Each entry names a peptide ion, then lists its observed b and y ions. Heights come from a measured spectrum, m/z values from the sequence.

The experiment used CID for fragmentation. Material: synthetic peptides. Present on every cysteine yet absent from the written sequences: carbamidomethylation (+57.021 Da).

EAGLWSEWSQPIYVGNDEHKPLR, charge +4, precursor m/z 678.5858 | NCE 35
201.0870 Th / 1 b2
257.1790 Th / 1 y4++
258.1085 Th / 1 b3
260.4889 Th / 1 y6+++
288.2030 Th / 1 y2
336.8456 Th / 1 y8+++
371.1925 Th / 1 b4
385.2558 Th / 1 y3
388.8755 Th / 1 y10+++
390.2298 Th / 1 y6++
443.2299 Th / 2 y11+++
480.9247 Th / 1 y12+++
504.7647 Th / 1 y8++
513.2756 Th / 38 y13+++
513.3508 Th / 38 y4
533.2755 Th / 6 y9++
555.9617 Th / 3 y14+++
557.2719 Th / 7 b5
582.8096 Th / 10 y10++
584.9724 Th / 5 y15+++
644.3038 Th / 2 b6
646.9989 Th / 8 y16+++
650.4097 Th / 4 y5
664.3413 Th / 38 y11++
719.0237 Th / 36 y18+++
720.8834 Th / 3 y12++
769.4097 Th / 100 y13++
773.3464 Th / 5 b7
776.3624 Th / 6 b20+++
779.4523 Th / 1 y6
781.0502 Th / 43 y19+++
808.7134 Th / 1 b21+++
818.7449 Th / 2 y20+++
833.4390 Th / 6 y14++
837.7520 Th / 7 y21+++
846.4080 Th / 1 b22+++
861.4311 Th / 2 y22+++
876.9550 Th / 12 y15++
894.4792 Th / 1 y7
959.4258 Th / 4 b8
969.9947 Th / 10 y16++
1008.5221 Th / 1 y8
1034.5160 Th / 1 y17++
1046.4578 Th / 2 b9
1065.5436 Th / 1 y9
1078.0320 Th / 1 y18++
1099.9926 Th / 1 b19++
1164.6119 Th / 1 y10
1171.0717 Th / 1 y19++
1174.5164 Th / 8 b10
1212.5664 Th / 1 b21++
1227.6136 Th / 1 y20++
1384.6532 Th / 1 b12
1547.7166 Th / 1 b13

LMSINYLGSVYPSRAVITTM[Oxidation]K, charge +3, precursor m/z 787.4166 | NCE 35
245.1318 Th / 7 b2
248.6254 Th / 1 y4++
294.1482 Th / 1 y2
305.1674 Th / 1 y5++
332.1638 Th / 6 b3
390.2202 Th / 1 y7++
395.1959 Th / 1 y3
445.2479 Th / 2 b4
468.2708 Th / 1 y8++
496.2436 Th / 5 y4
511.7868 Th / 1 y9++
559.2908 Th / 4 b5
560.3132 Th / 33 y10++
609.3276 Th / 5 y5
641.8448 Th / 22 y11++
691.3790 Th / 8 y12++
708.3961 Th / 1 y6
722.3542 Th / 6 b6
734.8951 Th / 23 y13++
763.4058 Th / 100 y14++
779.4332 Th / 4 y7
791.4083 Th / 1 b14++
819.9478 Th / 77 y15++
826.9269 Th / 1 b15++
835.4382 Th / 4 b7
876.4611 Th / 3 b16++
892.4597 Th / 2 b8
901.4795 Th / 55 y16++
935.5342 Th / 1 y8
979.4918 Th / 1 b9
983.5270 Th / 2 b18++
1015.0430 Th / 31 y18++
1022.5663 Th / 1 y9
1034.0508 Th / 8 b19++
1078.5602 Th / 3 b10
1107.5685 Th / 1 b20++
1119.6190 Th / 1 y10
1241.6234 Th / 3 b11
1282.6824 Th / 1 y11
1381.7509 Th / 1 y12
1425.7083 Th / 1 b13
1468.7828 Th / 1 y13
1525.8043 Th / 1 y14
1751.9149 Th / 1 b16

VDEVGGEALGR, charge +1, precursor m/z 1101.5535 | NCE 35
345.2245 Th / 1 y3
416.2616 Th / 7 y4
545.3042 Th / 1 y5
602.3256 Th / 2 y6
659.3471 Th / 2 y7
686.2991 Th / 1 b7
757.3363 Th / 2 b8
758.4155 Th / 23 y8
870.4203 Th / 3 b9
887.4581 Th / 100 y9
927.4418 Th / 1 b10
1002.4850 Th / 1 y10

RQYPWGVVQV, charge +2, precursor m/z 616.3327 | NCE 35
246.1448 Th / 18 y2
285.1670 Th / 3 b2
345.2133 Th / 30 y3
366.1848 Th / 1 b5++
394.6956 Th / 1 b6++
444.2298 Th / 21 b7++
444.2816 Th / 21 y4
448.2303 Th / 31 b3
493.7640 Th / 55 b8++
501.3031 Th / 6 y5
545.2831 Th / 2 b4
557.7933 Th / 65 b9++
687.3824 Th / 1 y6
731.3624 Th / 14 b5
784.4352 Th / 23 y7
788.3839 Th / 5 b6
887.4523 Th / 100 b7
947.4985 Th / 3 y8
986.5207 Th / 63 b8
1075.5571 Th / 1 y9
1114.5792 Th / 2 b9

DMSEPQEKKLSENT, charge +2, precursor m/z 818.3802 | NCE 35
234.1084 Th / 1 y2
247.0747 Th / 4 b2
334.1067 Th / 5 b3
363.1510 Th / 1 y3
410.2322 Th / 1 y7++
450.1831 Th / 4 y4
463.1493 Th / 5 b4
473.2028 Th / 1 b8++
538.7828 Th / 1 y9++
560.2021 Th / 1 b5
563.2672 Th / 3 y5
587.3091 Th / 90 y10++
593.7922 Th / 2 b10++
637.3083 Th / 4 b11++
651.8304 Th / 6 y11++
688.2607 Th / 4 b6
691.3621 Th / 21 y6
695.3464 Th / 22 y12++
701.8296 Th / 16 b12++
758.8510 Th / 39 b13++
760.8667 Th / 100 y13++
945.3982 Th / 4 b8
948.4996 Th / 11 y8
1073.4932 Th / 14 b9
1076.5582 Th / 3 y9
1173.6110 Th / 70 y10
1186.5773 Th / 23 b10
1273.6093 Th / 8 b11
1302.6536 Th / 2 y11
1389.6857 Th / 3 y12
1402.6519 Th / 4 b12